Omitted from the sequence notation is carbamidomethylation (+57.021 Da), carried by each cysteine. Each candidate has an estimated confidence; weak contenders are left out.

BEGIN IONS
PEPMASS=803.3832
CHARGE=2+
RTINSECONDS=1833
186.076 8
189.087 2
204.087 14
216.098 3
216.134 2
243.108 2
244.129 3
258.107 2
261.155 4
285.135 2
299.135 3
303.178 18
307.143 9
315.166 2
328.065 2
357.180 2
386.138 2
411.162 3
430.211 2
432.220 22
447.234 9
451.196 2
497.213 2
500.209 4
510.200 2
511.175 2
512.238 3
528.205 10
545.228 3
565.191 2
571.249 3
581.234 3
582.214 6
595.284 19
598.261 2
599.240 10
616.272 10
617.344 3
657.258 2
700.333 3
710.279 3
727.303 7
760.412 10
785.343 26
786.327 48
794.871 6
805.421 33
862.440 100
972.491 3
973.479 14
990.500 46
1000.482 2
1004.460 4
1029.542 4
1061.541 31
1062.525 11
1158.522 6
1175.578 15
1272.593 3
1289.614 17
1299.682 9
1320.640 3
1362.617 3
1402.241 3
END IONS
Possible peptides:
* TSQNNAQGPLYEQR - 99%
Calculated mass: 1604.7543 Da; Mass error: -1.5 ppm; Cleavages seen: 10 of 13; Protein: Ubiquitin-associated protein 2-like (UBAP2L, Q14157); Organism: Homo sapiens; Observed mass: 1604.752 Da; Order not shown by the fragments: T1-S2, P9-L10, Q13-R14
Peaks accounted for: 189.087 is b2; 216.098 is internal-SQ; 243.108 is internal-QN; 258.107 is internal-EQ; 299.135 is b3-H2O; 303.178 is y2; 432.220 is y3; 528.205 is b5-NH3; 545.228 is b5; 595.284 is y4; 598.261 is b6-H2O; 599.240 is b6-NH3; 616.272 is b6; 700.333 is y12-H2O 2+; 727.303 is b7-NH3; 794.871 is precursor-NH3 2+; 805.421 is y6; 862.440 is y7; 972.491 is y8-H2O; 973.479 is y8-NH3; 990.500 is y8; 1061.541 is y9; 1175.578 is y10; 1272.593 is y11-NH3; 1289.614 is y11

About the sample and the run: Species: Homo sapiens. Sample details: material: cell lysate tryptic digest; method: 1D RP UHPLC-MS/MS, 60 min gradient. Note that fragmentation was by HCD.